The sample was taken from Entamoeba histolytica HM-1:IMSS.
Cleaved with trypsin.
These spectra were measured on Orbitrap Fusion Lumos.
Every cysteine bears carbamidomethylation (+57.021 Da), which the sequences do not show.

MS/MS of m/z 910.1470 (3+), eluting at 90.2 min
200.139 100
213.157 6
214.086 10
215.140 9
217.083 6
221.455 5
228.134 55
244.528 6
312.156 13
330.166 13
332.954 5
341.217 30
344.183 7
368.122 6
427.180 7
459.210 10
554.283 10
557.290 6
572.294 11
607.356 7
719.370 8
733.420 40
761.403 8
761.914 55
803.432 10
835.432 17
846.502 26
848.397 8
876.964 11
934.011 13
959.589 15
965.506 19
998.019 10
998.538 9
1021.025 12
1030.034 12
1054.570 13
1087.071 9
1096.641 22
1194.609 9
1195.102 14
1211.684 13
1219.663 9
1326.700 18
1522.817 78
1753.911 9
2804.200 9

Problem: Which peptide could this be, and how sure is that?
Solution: {"NLLDTLELFM(+15.99)PVDDHLIGSTSLIR": "99%"}

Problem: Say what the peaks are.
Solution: 200.139 (a2), 215.140 (int. TL), 217.083 (int. DT), 228.134 (b2), 312.156 (int. PVD), 330.166 (int. LDT), 341.217 (b3), 344.183 (int. TLE), 368.122 (int. DDH), 427.180 (int. PVDD), 459.210 (int. DTLE), 557.290 (b5), 733.420 (y7), 761.914 (y14^2), 803.432 (y15-CH4SO^2), 835.432 (y15^2), 846.502 (y8), 959.589 (y9), 965.506 (y17^2), 1021.025 (y18-H2O^2), 1030.034 (y18^2), 1096.641 (y10), 1194.609 (y21^2), 1195.102 (y21^2 isotope), 1211.684 (y11), 1326.700 (y12), 1522.817 (y14)

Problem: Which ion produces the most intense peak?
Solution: Ion: a2. m/z: 200.139. Corresponds to the first 2 residues (NL), charge 1+, minus CO.